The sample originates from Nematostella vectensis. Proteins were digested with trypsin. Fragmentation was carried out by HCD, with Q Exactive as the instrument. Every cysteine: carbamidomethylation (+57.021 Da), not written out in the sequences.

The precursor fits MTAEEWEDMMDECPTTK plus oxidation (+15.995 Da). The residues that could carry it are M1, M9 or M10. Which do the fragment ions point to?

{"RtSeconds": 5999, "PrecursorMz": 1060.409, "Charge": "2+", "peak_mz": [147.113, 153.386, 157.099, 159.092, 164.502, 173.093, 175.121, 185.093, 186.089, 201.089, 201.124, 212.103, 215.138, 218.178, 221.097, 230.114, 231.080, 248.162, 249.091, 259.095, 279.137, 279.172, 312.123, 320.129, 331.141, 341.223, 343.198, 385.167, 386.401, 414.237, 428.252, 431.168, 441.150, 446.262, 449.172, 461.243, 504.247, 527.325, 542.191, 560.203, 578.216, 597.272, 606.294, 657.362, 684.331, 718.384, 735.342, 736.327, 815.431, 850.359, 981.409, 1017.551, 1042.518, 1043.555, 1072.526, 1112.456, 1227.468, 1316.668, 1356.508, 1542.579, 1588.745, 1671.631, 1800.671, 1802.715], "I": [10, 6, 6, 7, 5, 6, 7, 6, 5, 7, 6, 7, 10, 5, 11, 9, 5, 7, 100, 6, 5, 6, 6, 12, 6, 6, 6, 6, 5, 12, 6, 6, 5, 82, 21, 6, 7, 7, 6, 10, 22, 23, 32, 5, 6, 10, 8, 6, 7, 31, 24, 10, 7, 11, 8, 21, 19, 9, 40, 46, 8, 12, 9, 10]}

Fits M1, not M9: b2 at 249.091, y11 at 1356.508 and y12 at 1542.579. A fit to b2 at 249.091, y11 at 1356.508 and y12 at 1542.579 is obtained with M1 and not with M10. The site of modification is M1; the peptide is M[+15.9949]TAEEWEDMMDECPTTK.

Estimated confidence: 99%
Labelled peaks:
m/z 147.113: y1
m/z 248.162: y2
m/z 446.262: y4
m/z 606.294: y5
m/z 735.342: y6
m/z 850.359: y7
m/z 981.409: y8
m/z 1112.456: y9
m/z 1227.468: y10
m/z 1356.508: y11
m/z 1542.579: y12
m/z 1671.631: y13
m/z 1800.671: y14
m/z 249.091: b2
m/z 320.129: b3
m/z 449.172: b4
m/z 578.216: b5
m/z 428.252: y4-H2O
m/z 185.093: b2-CH4SO
m/z 231.080: b2-H2O
m/z 431.168: b4-H2O
m/z 560.203: b5-H2O
m/z 221.097: a2
m/z 173.093: internal-TA
m/z 201.089: internal-AE
m/z 259.095: internal-EE
m/z 159.092: immonium W